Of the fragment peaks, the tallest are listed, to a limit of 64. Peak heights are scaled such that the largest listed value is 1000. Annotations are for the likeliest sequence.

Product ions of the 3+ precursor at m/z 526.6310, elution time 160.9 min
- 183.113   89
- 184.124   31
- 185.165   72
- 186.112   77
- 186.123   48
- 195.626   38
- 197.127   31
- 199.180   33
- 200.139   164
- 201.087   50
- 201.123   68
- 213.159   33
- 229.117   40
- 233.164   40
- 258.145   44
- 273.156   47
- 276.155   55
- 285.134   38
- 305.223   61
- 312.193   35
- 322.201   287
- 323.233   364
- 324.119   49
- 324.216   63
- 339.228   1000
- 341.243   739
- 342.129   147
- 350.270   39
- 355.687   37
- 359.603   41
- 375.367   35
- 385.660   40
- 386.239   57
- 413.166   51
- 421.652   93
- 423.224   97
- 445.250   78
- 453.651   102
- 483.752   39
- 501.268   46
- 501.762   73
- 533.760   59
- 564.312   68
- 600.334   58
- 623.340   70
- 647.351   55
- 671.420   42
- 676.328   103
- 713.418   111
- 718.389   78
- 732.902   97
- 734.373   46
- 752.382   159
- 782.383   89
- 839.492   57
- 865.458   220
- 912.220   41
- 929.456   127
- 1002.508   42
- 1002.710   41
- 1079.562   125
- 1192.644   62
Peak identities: 276.155 is y2 +EK, 423.224 is y3 +F, 623.340 is y5 +SL, 752.382 is y6 +E, 865.458 is y7 +L, 1079.562 is y9 +DV, 1192.644 is y10 +I, 732.902 is y13++ +SGK, 201.123 is b2 +IS, 258.145 is b3 +G, 386.239 is b4 +K, 713.418 is b7 +IDV, 734.373 is y6-H2O, 183.113 is b2-H2O, 273.156 is int. SGK
Sequences that fit: {"ISGKIDVLESLFEK": "firm, 99%"}
Formula: C72H120N16O23; Precursor mass error: -0.0 ppm; Matched intensity: 21%; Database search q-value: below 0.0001; Protein's organism: Chlorobaculum tepidum

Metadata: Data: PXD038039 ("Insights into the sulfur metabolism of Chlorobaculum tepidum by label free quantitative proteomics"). Sample source (organism): Chlorobaculum tepidum TLS. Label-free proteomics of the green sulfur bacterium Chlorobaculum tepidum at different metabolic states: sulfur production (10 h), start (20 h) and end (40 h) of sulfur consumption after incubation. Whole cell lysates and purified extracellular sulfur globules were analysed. Peptides were generated by digestion with trypsin. The fragments were produced by HCD.